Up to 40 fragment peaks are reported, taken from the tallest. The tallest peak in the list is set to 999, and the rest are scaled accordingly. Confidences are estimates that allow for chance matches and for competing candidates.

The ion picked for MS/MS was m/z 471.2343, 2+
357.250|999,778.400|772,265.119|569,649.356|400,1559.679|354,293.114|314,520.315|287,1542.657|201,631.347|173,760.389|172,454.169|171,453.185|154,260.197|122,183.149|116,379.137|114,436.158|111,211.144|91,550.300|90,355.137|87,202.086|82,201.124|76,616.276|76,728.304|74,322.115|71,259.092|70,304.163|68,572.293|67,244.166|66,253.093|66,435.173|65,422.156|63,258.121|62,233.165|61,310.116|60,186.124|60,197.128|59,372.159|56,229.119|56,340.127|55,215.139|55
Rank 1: YEEYPLK
Probability: 0.99
Molecular formula: C45H64N8O14
Theoretical neutral mass: 940.4542 Da
Precursor mass error: -0.2 ppm
Backbone bonds with an ion: 5 of 6
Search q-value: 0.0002
Protein match: Protein PEA2 (PEA2, P40091)
Protein positions: 22-28
Species: Saccharomyces cerevisiae
Neutral mass: 940.454 Da
Identified fragments: 183.15: internal PL-CO, 211.14: internal PL, 259.09: internal EE, 260.20: y2, 265.12: a2, 293.11: b2, 357.25: y3, 422.16: b3, 520.32: y4, 631.35: y5-H2O, 649.36: y5, 760.39: y6-H2O, 778.40: y6

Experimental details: The sample originates from Saccharomyces cerevisiae. Conditions of this sample: material: affinity pull-down eluate. Peptides were produced with trypsin as the protease. Instrument used: Orbitrap Fusion Lumos. Charge deconvolution was applied to those fragments whose charge was readable.